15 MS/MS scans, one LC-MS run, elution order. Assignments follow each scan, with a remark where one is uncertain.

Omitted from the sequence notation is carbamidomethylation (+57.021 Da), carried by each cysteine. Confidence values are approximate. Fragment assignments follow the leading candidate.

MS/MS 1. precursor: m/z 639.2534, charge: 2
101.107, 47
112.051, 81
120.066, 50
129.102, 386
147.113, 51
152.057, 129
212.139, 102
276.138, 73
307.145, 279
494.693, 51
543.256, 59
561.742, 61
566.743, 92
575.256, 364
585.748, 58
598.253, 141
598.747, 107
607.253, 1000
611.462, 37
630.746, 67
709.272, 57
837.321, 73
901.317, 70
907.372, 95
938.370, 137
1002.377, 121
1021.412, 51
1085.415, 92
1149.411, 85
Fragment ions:
101.107  a1
129.102  y1-18
147.113  y1
212.139  b2-64
276.138  b2
307.145  y2
607.253  precursor-64(2+)
630.746  precursor-17(2+)
901.317  y8
907.372  b9-64
1002.377  y9
1085.415  y10-64
1149.411  y10
Proposed peptide: KM[Oxidation]TGAGMM[Dioxidation]DCK
Chance of being right: 0.60
Lower-ranked matches: KM[Oxidation]TGAGM[Dioxidation]MDCK (confidence 0.30)
Neutral mass: 1276.492 Da

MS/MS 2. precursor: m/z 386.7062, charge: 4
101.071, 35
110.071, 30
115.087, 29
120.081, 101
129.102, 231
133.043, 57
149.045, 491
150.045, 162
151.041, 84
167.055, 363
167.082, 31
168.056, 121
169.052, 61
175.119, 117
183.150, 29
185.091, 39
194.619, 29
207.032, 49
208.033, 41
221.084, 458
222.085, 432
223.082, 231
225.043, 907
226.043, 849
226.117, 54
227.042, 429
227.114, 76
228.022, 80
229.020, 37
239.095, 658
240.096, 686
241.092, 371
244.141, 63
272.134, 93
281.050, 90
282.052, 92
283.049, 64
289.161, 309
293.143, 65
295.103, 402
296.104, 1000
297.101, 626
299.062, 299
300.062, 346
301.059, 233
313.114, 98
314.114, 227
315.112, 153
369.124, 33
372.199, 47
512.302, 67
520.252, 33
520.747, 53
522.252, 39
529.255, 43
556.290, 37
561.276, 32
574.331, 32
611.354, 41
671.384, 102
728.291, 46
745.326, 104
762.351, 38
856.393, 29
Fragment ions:
101.071  immonium Q
120.081  immonium F
175.119  y1
194.619  y3(2+)
227.114  b2-17
244.141  b2
272.134  y2-17
289.161  y2
372.199  b3
520.252  b9-18(2+)
520.747  b9-17(2+)
529.255  b9(2+)
574.331  y5
671.384  y6
745.326  b6
856.393  b7-17
Proposed peptide: SRQQ[Ammonia-loss]FDKPSVVNR
Chance of being right: 0.35
Lower-ranked matches: none
Neutral mass: 1542.796 Da

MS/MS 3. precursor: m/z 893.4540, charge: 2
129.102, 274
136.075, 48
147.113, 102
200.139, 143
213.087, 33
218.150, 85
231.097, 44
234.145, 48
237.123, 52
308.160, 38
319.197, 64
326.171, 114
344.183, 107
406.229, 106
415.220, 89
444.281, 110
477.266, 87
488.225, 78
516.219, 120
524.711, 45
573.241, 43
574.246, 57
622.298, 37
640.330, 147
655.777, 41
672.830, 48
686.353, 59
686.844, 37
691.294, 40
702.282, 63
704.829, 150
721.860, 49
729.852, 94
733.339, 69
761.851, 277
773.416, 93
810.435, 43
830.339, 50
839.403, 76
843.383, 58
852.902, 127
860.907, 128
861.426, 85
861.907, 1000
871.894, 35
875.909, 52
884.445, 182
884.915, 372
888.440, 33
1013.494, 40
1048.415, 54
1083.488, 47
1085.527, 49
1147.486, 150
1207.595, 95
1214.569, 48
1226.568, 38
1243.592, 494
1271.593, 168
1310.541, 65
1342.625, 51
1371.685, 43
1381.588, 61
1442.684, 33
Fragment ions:
129.102  y1-18
147.113  y1
213.087  b2-18
231.097  b2
234.145  y2
326.171  b3-18
344.183  b3
415.220  b4
444.281  y4
622.298  y12(2+)
686.353  y13(2+)
721.860  y14(2+)
773.416  y7
884.445  precursor-18(2+)
888.440  y8
1013.494  b10
1083.488  b11-17
1214.569  b12
1226.568  y12-17
1243.592  y12
1342.625  b13
1371.685  y13
Proposed peptide: ETIAKPSGNN[Deamidated]SNQPLSK
Chance of being right: 0.95
Lower-ranked matches: none
Modified residues: deamidation on N10
Neutral mass: 1784.893 Da

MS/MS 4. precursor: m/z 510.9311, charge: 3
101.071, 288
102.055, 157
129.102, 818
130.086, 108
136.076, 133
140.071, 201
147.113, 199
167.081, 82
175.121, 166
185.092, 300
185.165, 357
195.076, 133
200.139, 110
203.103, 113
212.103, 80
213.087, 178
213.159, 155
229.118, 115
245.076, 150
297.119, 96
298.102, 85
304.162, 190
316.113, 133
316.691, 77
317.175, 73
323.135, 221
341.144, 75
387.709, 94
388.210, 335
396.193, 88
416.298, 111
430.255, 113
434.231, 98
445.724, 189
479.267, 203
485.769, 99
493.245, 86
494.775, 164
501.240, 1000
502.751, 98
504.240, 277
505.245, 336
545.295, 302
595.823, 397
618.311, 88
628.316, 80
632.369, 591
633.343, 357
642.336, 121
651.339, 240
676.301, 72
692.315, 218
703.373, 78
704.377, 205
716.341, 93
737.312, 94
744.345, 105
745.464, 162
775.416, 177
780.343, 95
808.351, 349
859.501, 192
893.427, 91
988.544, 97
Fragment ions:
101.071  immonium Q
102.055  a1
129.102  y1-18
130.086  y1-17
147.113  y1
185.092  a2
195.076  b2-18
200.139  y3-17(2+)
213.087  b2
316.691  y5(2+)
323.135  b3-18
341.144  b3
416.298  y3
430.255  y7(2+)
485.769  y8-18(2+)
494.775  y8(2+)
545.295  y9(2+)
595.823  y10(2+)
632.369  y5
651.339  y11-17(2+)
745.464  y6
859.501  y7
988.544  y8
Proposed peptide: ET[Dehydrated]QTTENLSELRK
Chance of being right: 0.50
Lower-ranked matches: E[Dehydrated]TQTTENLSELRK (confidence 0.40)
Neutral mass: 1529.771 Da

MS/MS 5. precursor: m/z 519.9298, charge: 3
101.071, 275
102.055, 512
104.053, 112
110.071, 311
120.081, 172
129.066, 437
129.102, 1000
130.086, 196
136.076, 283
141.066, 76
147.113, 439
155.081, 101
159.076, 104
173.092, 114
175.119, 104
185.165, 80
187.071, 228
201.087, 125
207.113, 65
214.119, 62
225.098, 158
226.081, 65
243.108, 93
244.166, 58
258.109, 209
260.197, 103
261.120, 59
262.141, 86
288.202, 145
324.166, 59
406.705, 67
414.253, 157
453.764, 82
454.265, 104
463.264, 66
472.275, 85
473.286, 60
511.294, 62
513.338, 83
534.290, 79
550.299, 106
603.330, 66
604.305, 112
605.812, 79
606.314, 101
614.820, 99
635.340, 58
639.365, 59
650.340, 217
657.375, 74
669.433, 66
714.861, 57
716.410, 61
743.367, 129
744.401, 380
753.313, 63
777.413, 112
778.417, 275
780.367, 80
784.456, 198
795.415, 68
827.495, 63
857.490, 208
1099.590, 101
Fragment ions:
101.071  a2
102.055  immonium E
110.071  immonium H
129.066  b2
129.102  y1-18
130.086  y1-17
136.076  immonium Y
147.113  y1
159.076  int(GE-28)
173.092  int(EA-28)
187.071  int(GE)
201.087  int(EA)
225.098  int(SH)
243.108  int(NQ)
258.109  b3
260.197  y2
550.299  y9(2+)
605.812  y10-18(2+)
606.314  y10-17(2+)
614.820  y10(2+)
650.340  y11(2+)
657.375  y5
714.861  y12(2+)
743.367  y13(2+)
744.401  y6
857.490  y7
1099.590  y9
Proposed peptide: AGEAENQISHPYLK via the M+1 peak
Chance of being right: 0.99
Lower-ranked matches: none
Modified residues: none
Neutral mass: 1556.768 Da (M+1 peak)

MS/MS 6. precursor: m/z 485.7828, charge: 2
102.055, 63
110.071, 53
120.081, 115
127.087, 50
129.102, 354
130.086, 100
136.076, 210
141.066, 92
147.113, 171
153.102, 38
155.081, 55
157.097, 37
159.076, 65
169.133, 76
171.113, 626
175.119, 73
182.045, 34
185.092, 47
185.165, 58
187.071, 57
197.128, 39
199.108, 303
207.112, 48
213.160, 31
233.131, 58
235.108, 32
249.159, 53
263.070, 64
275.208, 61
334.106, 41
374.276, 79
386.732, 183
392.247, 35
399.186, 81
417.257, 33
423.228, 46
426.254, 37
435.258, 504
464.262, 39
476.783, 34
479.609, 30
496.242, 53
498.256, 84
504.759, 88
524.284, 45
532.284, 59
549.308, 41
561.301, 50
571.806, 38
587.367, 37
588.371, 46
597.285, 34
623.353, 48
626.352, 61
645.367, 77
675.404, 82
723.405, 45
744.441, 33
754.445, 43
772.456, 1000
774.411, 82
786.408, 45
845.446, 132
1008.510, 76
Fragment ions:
129.102  y1-18
130.086  y1-17
147.113  y1
157.097  int(PS-28)
171.113  a2
185.092  int(PS)
199.108  b2
275.208  y2
374.276  y3
386.732  y7(2+)
399.186  int(PSVD)
426.254  y8-18(2+)
435.258  y8(2+)
496.242  int(PPSVD)
498.256  int(PSVDV)
588.371  y5
597.285  b6
626.352  int(PSVDVK)
675.404  y6
754.445  y7-18
772.456  y7
Proposed peptide: TPPSVDVKK
Chance of being right: 0.99
Lower-ranked matches: none
Modified residues: none
Neutral mass: 969.551 Da

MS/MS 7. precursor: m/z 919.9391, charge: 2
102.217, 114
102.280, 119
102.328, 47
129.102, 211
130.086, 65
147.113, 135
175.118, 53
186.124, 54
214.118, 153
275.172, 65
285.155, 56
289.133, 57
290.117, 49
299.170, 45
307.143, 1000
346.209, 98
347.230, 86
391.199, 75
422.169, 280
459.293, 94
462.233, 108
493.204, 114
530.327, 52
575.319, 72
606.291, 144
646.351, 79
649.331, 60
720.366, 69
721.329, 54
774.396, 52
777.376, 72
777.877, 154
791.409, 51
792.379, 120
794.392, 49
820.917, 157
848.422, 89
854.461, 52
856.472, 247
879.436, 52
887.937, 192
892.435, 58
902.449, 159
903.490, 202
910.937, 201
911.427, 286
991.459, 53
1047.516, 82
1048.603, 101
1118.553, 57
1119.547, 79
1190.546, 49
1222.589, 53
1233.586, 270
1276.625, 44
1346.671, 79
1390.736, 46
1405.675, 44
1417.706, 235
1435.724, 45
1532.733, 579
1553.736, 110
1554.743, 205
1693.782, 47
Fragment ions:
129.102  y1-18
130.086  y1-17
147.113  y1
289.133  y2-18
290.117  y2-17
307.143  y2
422.169  y3
493.204  y4
606.291  y5
649.331  b5
720.366  b6
848.422  b7
910.937  precursor-18(2+)
911.427  precursor-17(2+)
991.459  y9
1047.516  b9
1118.553  b10
1119.547  b10+i
1190.546  y11
1233.586  b11
1346.671  b12
1417.706  b13
1532.733  b14
Proposed peptide: YRSELAQAQADLAN[Deamidated]CK
Chance of being right: 0.99
Lower-ranked matches: none
Modified residues: deamidation on N14
Neutral mass: 1837.864 Da

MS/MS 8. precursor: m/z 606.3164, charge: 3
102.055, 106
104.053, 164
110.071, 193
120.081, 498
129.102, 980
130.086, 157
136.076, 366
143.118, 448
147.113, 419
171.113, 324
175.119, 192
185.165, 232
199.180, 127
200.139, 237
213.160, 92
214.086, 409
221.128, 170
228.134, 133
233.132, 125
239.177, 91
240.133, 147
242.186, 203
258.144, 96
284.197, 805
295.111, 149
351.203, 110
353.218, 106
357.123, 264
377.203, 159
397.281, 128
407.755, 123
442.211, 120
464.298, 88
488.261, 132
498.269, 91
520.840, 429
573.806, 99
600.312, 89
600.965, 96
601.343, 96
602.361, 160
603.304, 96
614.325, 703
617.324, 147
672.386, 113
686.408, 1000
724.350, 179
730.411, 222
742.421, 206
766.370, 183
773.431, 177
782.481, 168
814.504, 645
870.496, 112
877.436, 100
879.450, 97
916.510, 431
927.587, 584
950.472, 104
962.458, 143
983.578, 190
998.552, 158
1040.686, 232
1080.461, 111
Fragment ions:
110.071  immonium H
120.081  b2-18(2+)
129.102  y1-18
130.086  y1-17
147.113  y1
240.133  b2-17
351.203  y3
353.218  b3-17
488.261  y4
600.312  precursor-18(3+)
601.343  y5
672.386  y6
724.350  y14(2+)
766.370  b7-17
773.431  y7
Proposed peptide: QKLPSNN[Deamidated]GGFTAIHFGK
Chance of being right: 0.65
Lower-ranked matches: QKLPSN[Deamidated]NGGFTAIHFGK (confidence 0.20)
Neutral mass: 1815.927 Da

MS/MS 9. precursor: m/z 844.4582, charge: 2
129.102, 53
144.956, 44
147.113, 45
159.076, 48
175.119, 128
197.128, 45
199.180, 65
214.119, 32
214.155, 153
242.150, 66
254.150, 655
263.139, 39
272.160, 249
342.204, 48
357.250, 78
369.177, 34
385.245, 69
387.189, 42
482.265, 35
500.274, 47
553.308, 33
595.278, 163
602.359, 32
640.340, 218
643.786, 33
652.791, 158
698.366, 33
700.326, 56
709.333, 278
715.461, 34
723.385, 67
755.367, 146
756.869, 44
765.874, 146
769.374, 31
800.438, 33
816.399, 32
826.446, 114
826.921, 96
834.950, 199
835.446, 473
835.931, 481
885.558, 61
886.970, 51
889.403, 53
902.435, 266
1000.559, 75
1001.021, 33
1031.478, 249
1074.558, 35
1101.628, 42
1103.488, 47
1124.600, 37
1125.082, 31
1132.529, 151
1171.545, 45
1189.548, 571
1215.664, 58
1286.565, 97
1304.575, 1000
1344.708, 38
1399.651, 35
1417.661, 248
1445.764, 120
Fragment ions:
129.102  y1-18
147.113  y1
214.155  a2
242.150  b2
602.359  y5
723.385  y13(2+)
834.950  precursor-18(2+)
835.446  precursor-17(2+)
885.558  y8
1000.559  y9
1101.628  y10
1215.664  y11
1344.708  y12
1445.764  y13
Proposed peptide: QITENTDAVIRGLEK via the M+1 peak
Chance of being right: 0.80
Lower-ranked matches: none
Neutral mass: 1686.902 Da (M+1 peak)

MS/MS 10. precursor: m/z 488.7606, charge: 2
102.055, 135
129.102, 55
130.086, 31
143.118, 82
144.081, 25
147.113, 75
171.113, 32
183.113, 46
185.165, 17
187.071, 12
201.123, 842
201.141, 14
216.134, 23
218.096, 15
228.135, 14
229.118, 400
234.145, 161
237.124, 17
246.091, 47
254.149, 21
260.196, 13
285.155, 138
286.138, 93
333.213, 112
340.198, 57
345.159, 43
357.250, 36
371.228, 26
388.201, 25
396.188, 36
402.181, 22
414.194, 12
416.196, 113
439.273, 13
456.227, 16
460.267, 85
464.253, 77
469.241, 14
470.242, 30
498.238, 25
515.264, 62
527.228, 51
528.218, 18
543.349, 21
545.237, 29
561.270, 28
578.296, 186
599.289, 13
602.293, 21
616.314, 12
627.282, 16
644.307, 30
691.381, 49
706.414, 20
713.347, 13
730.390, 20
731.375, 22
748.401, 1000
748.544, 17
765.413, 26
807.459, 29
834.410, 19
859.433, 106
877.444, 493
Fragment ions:
102.055  immonium E
129.102  y1-18
130.086  y1-17
143.118  int(GI-28)
147.113  y1
171.113  int(GI)
187.071  int(EG)
201.123  a2
216.134  y2-18
218.096  int(NM-28)
228.135  int(IN)
229.118  b2
234.145  y2
246.091  int(NM)
285.155  int(GIN)
286.138  b3
333.213  y3
345.159  int(NMV)
416.196  int(GINM)
464.253  y4
561.270  y5-17
578.296  y5
616.314  a6
627.282  b6-17
644.307  b6
691.381  y6
730.390  y7-18
731.375  y7-17
748.401  y7
859.433  y8-18
877.444  y8
Proposed peptide: VEGINMVSK
Chance of being right: 0.99
Lower-ranked matches: none
Modified residues: none
Neutral mass: 975.507 Da

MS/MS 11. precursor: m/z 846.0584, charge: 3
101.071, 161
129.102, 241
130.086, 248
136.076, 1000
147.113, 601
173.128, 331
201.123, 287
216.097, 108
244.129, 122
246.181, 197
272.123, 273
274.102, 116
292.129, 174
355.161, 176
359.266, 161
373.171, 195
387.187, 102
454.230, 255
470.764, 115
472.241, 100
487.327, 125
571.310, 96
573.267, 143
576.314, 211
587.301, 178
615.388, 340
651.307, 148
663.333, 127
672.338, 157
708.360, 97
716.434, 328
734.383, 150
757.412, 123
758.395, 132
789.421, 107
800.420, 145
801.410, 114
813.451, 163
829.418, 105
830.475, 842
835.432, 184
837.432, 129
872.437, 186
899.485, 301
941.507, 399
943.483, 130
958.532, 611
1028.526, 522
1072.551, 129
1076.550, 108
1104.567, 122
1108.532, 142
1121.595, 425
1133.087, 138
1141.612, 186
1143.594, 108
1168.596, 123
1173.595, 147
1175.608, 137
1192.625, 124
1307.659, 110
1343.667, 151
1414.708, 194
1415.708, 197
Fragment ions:
101.071  a1
129.102  y1-18
130.086  y1-17
136.076  immonium Y
147.113  y1
244.129  y2-17
272.123  int(VN[Deamidated]G)
274.102  int(ADS)
292.129  int(GYA)
373.171  int(TVN[Deamidated]G)
576.314  y5
734.383  y7
835.432  y8
1108.532  y11
Proposed peptide: QFPNATYTVN[Deamidated]GYADSATGTPAFNK
Chance of being right: 0.45
Lower-ranked matches: QFPN[Deamidated]ATYTVNGYADSATGTPAFNK (confidence 0.10)
Neutral mass: 2535.153 Da

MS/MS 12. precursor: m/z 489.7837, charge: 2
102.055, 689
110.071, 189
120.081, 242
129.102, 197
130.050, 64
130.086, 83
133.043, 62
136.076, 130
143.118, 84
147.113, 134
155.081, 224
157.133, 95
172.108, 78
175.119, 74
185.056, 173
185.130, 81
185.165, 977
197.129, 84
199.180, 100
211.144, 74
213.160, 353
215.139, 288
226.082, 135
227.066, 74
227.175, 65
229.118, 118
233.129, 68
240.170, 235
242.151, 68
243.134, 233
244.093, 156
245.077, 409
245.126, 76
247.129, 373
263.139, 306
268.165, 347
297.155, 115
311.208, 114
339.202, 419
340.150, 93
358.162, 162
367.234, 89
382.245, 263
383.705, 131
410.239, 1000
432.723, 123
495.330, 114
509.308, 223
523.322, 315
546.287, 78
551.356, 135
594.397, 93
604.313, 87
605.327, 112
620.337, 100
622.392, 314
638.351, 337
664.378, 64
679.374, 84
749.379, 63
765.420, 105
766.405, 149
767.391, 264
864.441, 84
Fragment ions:
130.050  y1
185.165  a2
213.160  b2
226.082  y2-18
227.066  y2-17
242.151  int(GIA)
244.093  y2
268.165  int(LPG)
339.202  int(PGIA)
340.150  y3-17
367.234  b4
410.239  int(PGIAA)
523.322  int(PGIAAI)
551.356  b6
594.397  a7
622.392  b7
749.379  y8-17
766.405  y8
Proposed peptide: VLPGIAAINE[Dehydrated]
Chance of being right: 0.90
Lower-ranked matches: none
Modified residues: dehydration on E10
Neutral mass: 977.553 Da

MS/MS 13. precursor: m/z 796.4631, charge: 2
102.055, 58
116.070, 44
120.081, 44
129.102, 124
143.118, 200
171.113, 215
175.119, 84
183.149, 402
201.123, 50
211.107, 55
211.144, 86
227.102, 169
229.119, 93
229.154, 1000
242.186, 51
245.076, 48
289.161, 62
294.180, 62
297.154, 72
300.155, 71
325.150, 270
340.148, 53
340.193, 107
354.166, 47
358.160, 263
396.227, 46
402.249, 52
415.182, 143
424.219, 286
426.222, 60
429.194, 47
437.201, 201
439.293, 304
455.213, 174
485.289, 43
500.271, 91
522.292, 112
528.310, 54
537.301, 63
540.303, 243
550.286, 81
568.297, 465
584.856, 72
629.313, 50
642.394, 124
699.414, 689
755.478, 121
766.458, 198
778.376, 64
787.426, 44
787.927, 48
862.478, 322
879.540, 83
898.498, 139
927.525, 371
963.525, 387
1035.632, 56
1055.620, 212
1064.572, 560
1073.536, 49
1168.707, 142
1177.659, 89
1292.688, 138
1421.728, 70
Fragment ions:
175.119  y1
297.154  a4
325.150  b4
396.227  a5
424.219  b5
528.310  y10(2+)
537.301  b6
584.856  y11(2+)
642.394  y6
755.478  y7
927.525  y9
1055.620  y10
1168.707  y11
Proposed peptide: AN[Ammonia-loss]GVVLKGDIPIGISR
Chance of being right: 0.35
Lower-ranked matches: none
Neutral mass: 1590.912 Da

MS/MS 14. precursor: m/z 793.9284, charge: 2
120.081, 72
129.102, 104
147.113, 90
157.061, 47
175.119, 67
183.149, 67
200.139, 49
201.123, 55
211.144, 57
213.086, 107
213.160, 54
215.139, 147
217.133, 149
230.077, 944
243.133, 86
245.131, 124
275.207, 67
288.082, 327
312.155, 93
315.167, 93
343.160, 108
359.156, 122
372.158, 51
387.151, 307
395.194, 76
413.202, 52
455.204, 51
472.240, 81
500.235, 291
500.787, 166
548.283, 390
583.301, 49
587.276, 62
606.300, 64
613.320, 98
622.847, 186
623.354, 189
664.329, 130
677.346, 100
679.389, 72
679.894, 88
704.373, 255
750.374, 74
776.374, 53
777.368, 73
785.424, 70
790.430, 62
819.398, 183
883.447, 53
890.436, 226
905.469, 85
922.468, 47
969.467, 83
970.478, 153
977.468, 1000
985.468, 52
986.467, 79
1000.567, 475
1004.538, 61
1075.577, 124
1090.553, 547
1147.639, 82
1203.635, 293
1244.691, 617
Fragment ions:
120.081  immonium F
129.102  y1-18
147.113  y1
230.077  b2
275.207  y2
315.167  a3
343.160  b3
500.787  y9(2+)
587.276  b5
622.847  y11(2+)
623.354  y11(2+)+i
677.346  y6
679.389  y12(2+)
679.894  y12(2+)+i
790.430  y7
1000.567  y9
1147.639  y10
1244.691  y11
Proposed peptide: NN[Deamidated]LPFPLIADTDKK
Chance of being right: 0.60
Lower-ranked matches: N[Deamidated]NLPFPLIADTDKK (confidence 0.35)
Neutral mass: 1585.842 Da

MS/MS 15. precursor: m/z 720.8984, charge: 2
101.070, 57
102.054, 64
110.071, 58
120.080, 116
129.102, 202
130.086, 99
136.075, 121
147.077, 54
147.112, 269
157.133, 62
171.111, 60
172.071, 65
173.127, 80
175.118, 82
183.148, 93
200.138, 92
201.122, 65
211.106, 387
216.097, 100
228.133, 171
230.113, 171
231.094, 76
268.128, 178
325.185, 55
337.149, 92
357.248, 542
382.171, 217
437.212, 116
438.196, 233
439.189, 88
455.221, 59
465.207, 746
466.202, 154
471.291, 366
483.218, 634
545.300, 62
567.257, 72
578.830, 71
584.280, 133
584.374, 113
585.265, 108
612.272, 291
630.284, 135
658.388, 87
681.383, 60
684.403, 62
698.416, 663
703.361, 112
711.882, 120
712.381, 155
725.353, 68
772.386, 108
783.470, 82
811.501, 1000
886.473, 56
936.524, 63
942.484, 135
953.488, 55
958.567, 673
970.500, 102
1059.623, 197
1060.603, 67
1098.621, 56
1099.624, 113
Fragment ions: -
Proposed peptide: unknown
Neutral mass: 1439.782 Da

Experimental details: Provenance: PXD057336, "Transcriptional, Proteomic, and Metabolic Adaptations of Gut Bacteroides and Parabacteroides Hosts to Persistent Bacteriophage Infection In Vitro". The proteins underwent trypsin digestion. Setup: Orbitrap Exploris 480, HCD.